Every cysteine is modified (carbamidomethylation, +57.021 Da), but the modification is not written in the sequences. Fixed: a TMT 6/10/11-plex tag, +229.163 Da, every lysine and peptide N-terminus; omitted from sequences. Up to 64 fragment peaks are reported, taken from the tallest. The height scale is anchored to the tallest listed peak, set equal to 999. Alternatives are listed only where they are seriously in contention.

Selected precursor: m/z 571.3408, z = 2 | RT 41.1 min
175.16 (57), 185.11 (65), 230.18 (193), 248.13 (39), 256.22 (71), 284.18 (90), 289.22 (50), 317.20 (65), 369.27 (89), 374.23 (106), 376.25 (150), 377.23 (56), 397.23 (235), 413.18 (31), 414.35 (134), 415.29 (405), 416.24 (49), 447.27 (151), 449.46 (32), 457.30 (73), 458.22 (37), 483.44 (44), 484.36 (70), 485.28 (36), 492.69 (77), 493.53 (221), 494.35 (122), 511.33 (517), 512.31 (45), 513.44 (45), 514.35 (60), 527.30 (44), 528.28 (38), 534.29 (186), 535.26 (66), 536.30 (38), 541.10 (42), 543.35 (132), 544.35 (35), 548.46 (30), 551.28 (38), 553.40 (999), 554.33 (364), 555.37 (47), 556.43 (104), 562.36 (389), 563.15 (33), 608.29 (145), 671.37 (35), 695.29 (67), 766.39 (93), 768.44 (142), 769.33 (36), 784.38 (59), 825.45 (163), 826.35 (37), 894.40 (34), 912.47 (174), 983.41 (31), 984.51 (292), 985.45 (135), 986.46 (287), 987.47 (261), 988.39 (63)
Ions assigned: 376.25 [y1 +K], 447.27 [y2 +A], 534.29 [y3 +S], 671.37 [y4 +H], 768.44 [y5 +P], 825.45 [y6 +G], 413.18 [y6^2], 317.20 [b1 +S], 374.23 [b2 +G], 608.29 [b4 +PH], 695.29 [b5 +S], 766.39 [b6 +A], 289.22 [a1], 562.36 [precursor-18^2], 535.26 [y3 13C], 769.33 [y5 13C], 826.35 [y6 13C]
Proposed sequence: SGPHSAK (99%)
Modifications: only the fixed ones; Molecular formula: C44[13C]8H86N12[15N]2O14; Share of listed intensity explained: 24%; Protein: Cystathionine beta-synthase (CBS, P35520); Protein's organism: Homo sapiens; Observed mass: 1140.667 Da; Order not fixed by the main ion series: none

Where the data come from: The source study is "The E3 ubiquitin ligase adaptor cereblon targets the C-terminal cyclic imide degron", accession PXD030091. The study's record names Homo sapiens and Bos taurus. Conditions of this sample: strain: HEK293T; material: cells. The digest was prepared with trypsin. MS/MS on Orbitrap Fusion Lumos, fragmentation by CID. Expect fragment mass errors of up to 0.5 m/z.